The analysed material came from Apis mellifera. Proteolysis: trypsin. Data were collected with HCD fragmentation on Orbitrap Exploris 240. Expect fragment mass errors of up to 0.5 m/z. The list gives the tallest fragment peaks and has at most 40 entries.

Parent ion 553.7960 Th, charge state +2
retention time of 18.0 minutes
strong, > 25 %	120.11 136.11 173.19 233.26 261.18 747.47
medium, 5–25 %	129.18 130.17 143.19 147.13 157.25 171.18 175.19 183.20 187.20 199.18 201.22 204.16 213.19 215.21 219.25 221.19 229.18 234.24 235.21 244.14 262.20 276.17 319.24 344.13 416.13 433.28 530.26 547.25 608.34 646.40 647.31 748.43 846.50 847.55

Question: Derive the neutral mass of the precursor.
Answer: From (m/z − 1.00728) × 2 we get 1105.577 Da.

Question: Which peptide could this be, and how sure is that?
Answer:
1. LFVTVNNDGK - 0.99

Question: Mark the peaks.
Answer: 120.11: imm(F) | 129.18: y1-18 | 147.13: y1 | 187.20: y2-17 | 204.16: y2 | 233.26: a2 | 244.14: b2-17 | 261.18: b2 | 319.24: y3 | 433.28: y4 | 530.26: y5-17 | 547.25: y5 | 646.40: y6 | 647.31: y6 isotope | 747.47: y7 | 748.43: y7 isotope | 846.50: y8 | 847.55: y8 isotope

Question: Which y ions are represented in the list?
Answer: y1, y2, y3, y4, y5, y6, y7 and y8.

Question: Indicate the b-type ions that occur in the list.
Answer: b2.